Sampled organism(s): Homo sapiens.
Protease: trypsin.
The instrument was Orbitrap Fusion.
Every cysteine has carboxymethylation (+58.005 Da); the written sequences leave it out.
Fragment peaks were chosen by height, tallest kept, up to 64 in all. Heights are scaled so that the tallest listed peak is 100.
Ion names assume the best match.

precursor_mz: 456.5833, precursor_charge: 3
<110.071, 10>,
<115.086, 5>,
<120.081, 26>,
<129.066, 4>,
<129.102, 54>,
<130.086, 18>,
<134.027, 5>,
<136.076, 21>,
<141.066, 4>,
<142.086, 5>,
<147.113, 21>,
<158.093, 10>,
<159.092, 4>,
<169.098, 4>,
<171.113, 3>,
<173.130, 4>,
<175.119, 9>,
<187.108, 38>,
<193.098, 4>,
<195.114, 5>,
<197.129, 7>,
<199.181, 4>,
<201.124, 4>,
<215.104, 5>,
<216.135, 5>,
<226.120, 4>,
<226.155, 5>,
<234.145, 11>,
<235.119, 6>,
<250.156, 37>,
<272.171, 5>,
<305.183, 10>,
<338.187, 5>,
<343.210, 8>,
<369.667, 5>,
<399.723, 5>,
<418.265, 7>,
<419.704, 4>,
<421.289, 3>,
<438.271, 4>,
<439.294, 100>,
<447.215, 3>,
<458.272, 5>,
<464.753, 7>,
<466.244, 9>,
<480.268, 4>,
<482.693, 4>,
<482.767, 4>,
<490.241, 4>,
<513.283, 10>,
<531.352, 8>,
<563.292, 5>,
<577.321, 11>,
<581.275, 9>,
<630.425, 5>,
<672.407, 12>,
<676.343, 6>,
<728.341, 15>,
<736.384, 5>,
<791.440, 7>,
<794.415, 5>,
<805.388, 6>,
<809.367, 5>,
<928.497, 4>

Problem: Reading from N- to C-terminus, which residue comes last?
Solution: Lysine, symbol K.

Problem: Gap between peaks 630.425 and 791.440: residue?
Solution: Measured gap 161.015 versus residue mass 161.015: a match to cysteine (C) with carboxymethylation.

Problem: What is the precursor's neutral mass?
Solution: Take the m/z, subtract 1.00728, multiply what remains by 3, and you get 1366.728 Da.

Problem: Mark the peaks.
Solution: 110.071: Imm-H | 129.102: y1-H2O | 130.086: y1-NH3 | 147.113: y1 | 187.108: a2 | 201.124: y4-NH3 2+ | 215.104: b2 | 216.135: y2-H2O | 234.145: y2 | 305.183: y3 | 369.667: b6 2+ | 418.265: y4 | 464.753: y8 2+ | 513.283: y9 2+ | 531.352: y5 | 577.321: y10 2+ | 630.425: y6 | 791.440: y7 | 928.497: y8

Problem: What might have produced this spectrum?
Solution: DVKPHCVLLASK - almost certain

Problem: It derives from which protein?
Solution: Peripheral plasma membrane protein CASK (CASK, O14936), residues 141 to 152.

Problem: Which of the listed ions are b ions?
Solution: b2 and b6.

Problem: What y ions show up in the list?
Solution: y1, y2, y3, y4, y5, y6, y7, y8, y9 and y10.